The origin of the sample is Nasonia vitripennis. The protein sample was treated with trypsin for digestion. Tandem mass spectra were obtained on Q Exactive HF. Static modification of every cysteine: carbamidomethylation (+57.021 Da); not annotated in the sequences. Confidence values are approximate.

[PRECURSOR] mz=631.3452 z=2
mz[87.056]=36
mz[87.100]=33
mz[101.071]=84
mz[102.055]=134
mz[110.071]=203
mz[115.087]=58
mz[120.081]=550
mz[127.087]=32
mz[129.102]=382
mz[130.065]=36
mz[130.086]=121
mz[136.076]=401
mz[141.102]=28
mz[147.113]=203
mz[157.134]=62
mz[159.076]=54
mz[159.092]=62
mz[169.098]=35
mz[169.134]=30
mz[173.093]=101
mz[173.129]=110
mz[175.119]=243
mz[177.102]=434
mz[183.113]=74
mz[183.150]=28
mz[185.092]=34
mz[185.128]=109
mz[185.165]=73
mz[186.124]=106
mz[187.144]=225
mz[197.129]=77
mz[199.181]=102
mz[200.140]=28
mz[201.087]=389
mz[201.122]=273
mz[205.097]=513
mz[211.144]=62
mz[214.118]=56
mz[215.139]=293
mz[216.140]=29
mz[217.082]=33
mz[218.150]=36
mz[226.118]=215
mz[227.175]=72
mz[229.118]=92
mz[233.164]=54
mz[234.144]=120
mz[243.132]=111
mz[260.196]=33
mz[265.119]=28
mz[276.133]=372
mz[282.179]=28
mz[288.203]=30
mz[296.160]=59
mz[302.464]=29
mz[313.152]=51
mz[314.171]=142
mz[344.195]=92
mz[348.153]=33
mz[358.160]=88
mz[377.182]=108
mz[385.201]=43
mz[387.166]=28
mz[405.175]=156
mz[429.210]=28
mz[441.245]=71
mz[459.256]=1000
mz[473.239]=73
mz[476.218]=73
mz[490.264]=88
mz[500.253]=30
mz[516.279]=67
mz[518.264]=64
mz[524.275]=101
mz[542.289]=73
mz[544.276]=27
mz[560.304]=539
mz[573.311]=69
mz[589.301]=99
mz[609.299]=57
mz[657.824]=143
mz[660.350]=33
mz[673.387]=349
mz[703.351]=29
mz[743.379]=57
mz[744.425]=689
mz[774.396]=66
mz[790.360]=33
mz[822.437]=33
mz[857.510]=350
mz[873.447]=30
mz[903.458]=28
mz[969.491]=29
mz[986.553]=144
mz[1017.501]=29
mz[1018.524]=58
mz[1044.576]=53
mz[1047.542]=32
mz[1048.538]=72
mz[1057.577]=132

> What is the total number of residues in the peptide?
A total of 12 residues.

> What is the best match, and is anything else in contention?
GFAELAITPQSK - firm, 99%

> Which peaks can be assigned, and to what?
Q immonium 101.071
E immonium 102.055
F immonium 120.081
y1-H2O 129.102
y1-NH3 130.086
y1 147.113
int LA-CO 157.134
int AE-CO 173.093
a2 177.102
int LA 185.128
int IT-CO 187.144
int IT-H2O 197.129
int AE 201.087
b2 205.097
int IT 215.139
int IT isotope 216.140
int PQ 226.118
y2 234.144
int EL 243.132
b3 276.133
int AEL-H2O 296.160
int PQS 313.152
int AEL 314.171
y3-H2O 344.195
int FAE 348.153
a4 377.182
b4-H2O 387.166
b4 405.175
y4-H2O 441.245
y4 459.256
a5 490.264
b5-H2O 500.253
b5 518.264
y5-H2O 542.289
y5 560.304
b6 589.301
y6 673.387
y7 744.425
y8 857.510
y9 986.553
y10 1057.577

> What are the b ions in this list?
b2, b3, b4, b5 and b6.